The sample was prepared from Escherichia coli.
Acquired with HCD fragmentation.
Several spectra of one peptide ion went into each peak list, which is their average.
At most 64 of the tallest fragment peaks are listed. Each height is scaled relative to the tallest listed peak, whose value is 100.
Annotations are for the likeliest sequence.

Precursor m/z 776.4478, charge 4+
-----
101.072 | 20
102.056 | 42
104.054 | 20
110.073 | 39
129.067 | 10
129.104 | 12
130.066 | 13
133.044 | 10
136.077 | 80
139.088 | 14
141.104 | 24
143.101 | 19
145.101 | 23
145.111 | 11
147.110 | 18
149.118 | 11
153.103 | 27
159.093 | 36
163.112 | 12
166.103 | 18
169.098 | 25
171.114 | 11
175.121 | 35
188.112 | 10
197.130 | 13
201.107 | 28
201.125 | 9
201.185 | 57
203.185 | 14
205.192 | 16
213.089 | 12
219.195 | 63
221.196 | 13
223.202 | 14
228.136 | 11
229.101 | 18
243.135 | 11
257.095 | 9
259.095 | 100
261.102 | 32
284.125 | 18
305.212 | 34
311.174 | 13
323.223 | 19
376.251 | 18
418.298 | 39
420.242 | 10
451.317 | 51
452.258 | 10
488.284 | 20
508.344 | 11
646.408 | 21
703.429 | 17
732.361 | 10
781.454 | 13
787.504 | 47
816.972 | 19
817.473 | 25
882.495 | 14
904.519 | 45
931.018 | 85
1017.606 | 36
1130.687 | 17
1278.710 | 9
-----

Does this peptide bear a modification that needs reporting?
Yes; an iTRAQ 8-plex tag on the N-terminus and an iTRAQ 8-plex tag on K17.

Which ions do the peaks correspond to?
175.121: y1 +R; 488.284: y4 +ELA; 732.361: y6 +ED; 1278.710: y8 +NK[iTRAQ8plex]; 781.454: y11++ +GLI; 816.972: y12++ +A; 882.495: y13++ +M; 931.018: y14++ +P; 418.298: b1 +[iTRAQ8plex]-I; 646.408: b3 +ID; 703.429: b4 +G; 102.056: imm E; 104.054: imm M; 305.212: cleaved tag; 817.473: y12++ 13C

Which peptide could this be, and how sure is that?
* [iTRAQ8plex]-IIDGAELLIPMAGLINK[iTRAQ8plex]EDELAR - almost certain, 99%

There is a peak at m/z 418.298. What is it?
At m/z 418.298: b1, corresponding to the first residue (I), charge 1+.

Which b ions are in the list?
b1, b3 and b4.

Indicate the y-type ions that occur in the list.
y1, y4, y6, y8, y11, y12, y13 and y14.